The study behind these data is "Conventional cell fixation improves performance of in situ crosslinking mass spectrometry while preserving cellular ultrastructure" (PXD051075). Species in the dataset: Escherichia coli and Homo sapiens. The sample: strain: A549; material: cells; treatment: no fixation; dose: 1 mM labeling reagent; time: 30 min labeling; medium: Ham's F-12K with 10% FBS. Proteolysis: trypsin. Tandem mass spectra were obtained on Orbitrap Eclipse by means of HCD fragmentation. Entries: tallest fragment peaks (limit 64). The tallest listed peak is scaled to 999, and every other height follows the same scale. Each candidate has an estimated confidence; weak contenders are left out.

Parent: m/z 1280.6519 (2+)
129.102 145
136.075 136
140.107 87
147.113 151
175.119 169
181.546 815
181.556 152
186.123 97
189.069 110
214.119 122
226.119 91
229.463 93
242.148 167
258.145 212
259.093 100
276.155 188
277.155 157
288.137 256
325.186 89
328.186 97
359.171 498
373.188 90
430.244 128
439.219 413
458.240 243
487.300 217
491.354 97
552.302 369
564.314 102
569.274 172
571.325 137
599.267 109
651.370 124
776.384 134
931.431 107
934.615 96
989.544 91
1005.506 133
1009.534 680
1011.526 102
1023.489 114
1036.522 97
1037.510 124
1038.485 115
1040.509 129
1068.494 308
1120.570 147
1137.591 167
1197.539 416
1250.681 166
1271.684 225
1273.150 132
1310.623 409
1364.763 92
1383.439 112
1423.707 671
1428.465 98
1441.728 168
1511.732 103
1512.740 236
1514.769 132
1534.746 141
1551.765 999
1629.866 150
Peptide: MGVVEC(cam)AK(prop)HELLQPFNVLYEK (highly likely, 85%)
Modifications: carbamidomethylation on C6 and propionylation on K8; Matched intensity: 66%; Bonds covered: 13 of 20; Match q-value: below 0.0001; Source protein: Proliferation-associated protein 2G4 (PA2G4, Q9UQ80); Organism: Homo sapiens; Neutral mass: 2559.289 Da
Matched peaks:
129.102 145 y1-H2O
136.075 136 immonium Y
140.107 87 ?
147.113 151 y1
175.119 169 ?
181.546 815 ?
181.556 152 ?
186.123 97 int(NV-CO)
189.069 110 b2
214.119 122 int(NV)
226.119 91 int(QP)
229.463 93 ?
242.148 167 int(LQ)
258.145 212 y2-H2O
259.093 100 ?
276.155 188 y2
277.155 157 int(LY)
288.137 256 b3
325.186 89 ?
328.186 97 int(VVE)
359.171 498 int(PFN)
373.188 90 int(QPF)
430.244 128 ?
439.219 413 y3
458.240 243 int(PFNV)
487.300 217 ?
491.354 97 ?
552.302 369 y4
564.314 102 int(K(prop)HEL)
569.274 172 ?
571.325 137 int(PFNVL)
599.267 109 b10^2
651.370 124 y5
776.384 134 b13^2
931.431 107 b8
934.615 96 ?
989.544 91 ?
1005.506 133 ?
1009.534 680 y8
1011.526 102 ?
1023.489 114 ?
1036.522 97 ?
1037.510 124 ?
1038.485 115 ?
1040.509 129 ?
1068.494 308 b9
1120.570 147 y9-NH3
1137.591 167 y9
1197.539 416 b10
1250.681 166 y10
1271.684 225 ?
1273.150 132 ?
1310.623 409 b11
1364.763 92 ?
1383.439 112 ?
1423.707 671 b12
1428.465 98 ?
1441.728 168 ?
1511.732 103 ?
1512.740 236 ?
1514.769 132 ?
1534.746 141 b13-NH3
1551.765 999 b13
1629.866 150 y13